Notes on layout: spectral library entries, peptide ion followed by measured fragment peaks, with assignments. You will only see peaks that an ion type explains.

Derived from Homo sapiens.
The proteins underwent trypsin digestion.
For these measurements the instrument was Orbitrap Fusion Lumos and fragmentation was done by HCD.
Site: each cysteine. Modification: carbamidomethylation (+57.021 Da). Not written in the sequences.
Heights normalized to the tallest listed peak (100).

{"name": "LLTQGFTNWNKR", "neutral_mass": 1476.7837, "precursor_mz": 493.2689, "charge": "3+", "peak_list": [[175.118,28,"y1"],[199.180,94,"a2"],[227.175,36,"b2"],[287.135,14,"internal TQG"],[487.265,19,"precursor-H2O³⁺"],[511.762,50,"y8²⁺"],[566.787,17,"y9-H2O²⁺"],[567.280,52,"y9-NH3²⁺"],[575.792,28,"y9²⁺"],[603.336,14,"y4"],[617.807,15,"y10-NH3²⁺"],[626.316,99,"y10²⁺"],[674.349,22,"y11-NH3²⁺"],[682.858,25,"y11²⁺"],[700.353,14,"y5-NH3"],[717.379,24,"y5"],[818.427,48,"y6"],[965.500,19,"y7"],[1022.518,100,"y8"]]}
Estimated confidence: 99%

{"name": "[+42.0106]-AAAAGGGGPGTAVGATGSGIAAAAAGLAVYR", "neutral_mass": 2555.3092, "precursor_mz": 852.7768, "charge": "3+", "peak_list": [[175.119,5,"y1"],[185.092,35,"b2"],[202.082,4,"internal GSG"],[228.134,17,"a3"],[256.129,100,"b3"],[327.166,61,"b4"],[338.182,15,"y2"],[384.188,37,"b5"],[426.235,5,"internal PGTAV"],[437.251,15,"y3"],[441.210,24,"b6"],[480.220,4,"b7-H2O"],[498.231,21,"b7"],[508.288,19,"y4"],[537.242,9,"b8-H2O"],[555.253,24,"b8"],[621.373,10,"y5"],[678.394,63,"y6"],[749.431,41,"y7"],[792.365,4,"b11-H2O"],[820.468,47,"y8"],[863.402,8,"b12-H2O"],[891.505,43,"y9"],[962.542,52,"y10"],[1001.540,22,"y23²⁺"],[1002.041,35,"y23²⁺+i"],[1021.544,4,"y24-NH3²⁺"],[1030.052,7,"y24²⁺"],[1030.552,16,"y24²⁺+i"],[1033.579,57,"y11"],[1115.583,8,"y27²⁺"],[1116.084,20,"y27²⁺+i"],[1146.663,11,"y12"],[1203.685,21,"y13"],[1290.716,10,"y14"],[1347.738,22,"y15"],[1348.742,23,"y15+i"],[1448.786,21,"y16"],[1519.825,8,"y17"],[1558.827,4,"y18-H2O"],[1576.845,36,"y18"],[1675.917,14,"y19"],[1746.953,6,"y20"]]}
Estimated confidence: 99%

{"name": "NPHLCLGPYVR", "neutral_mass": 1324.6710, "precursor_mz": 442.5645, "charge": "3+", "peak_list": [[133.043,6,"imm(C(cam))"],[136.075,27,"imm(Y)"],[171.113,6,"internal LG"],[175.119,25,"y1"],[235.119,7,"internal PH"],[251.150,13,"internal HL"],[261.123,6,"internal PY"],[267.655,42,"y4²⁺"],[274.187,10,"y2"],[296.166,7,"y5²⁺"],[311.642,9,"b5²⁺"],[331.151,6,"b3-H2O"],[411.182,12,"internal HLC"],[437.251,33,"y3"],[462.246,8,"b4"],[508.235,6,"internal PHLC"],[517.277,7,"y4-NH3"],[534.304,100,"y4"],[591.326,73,"y5"],[605.251,14,"b5-NH3"],[622.277,35,"b5"],[704.412,15,"y6"],[792.383,7,"b7"],[977.526,6,"y8"]]}
Estimated confidence: 99%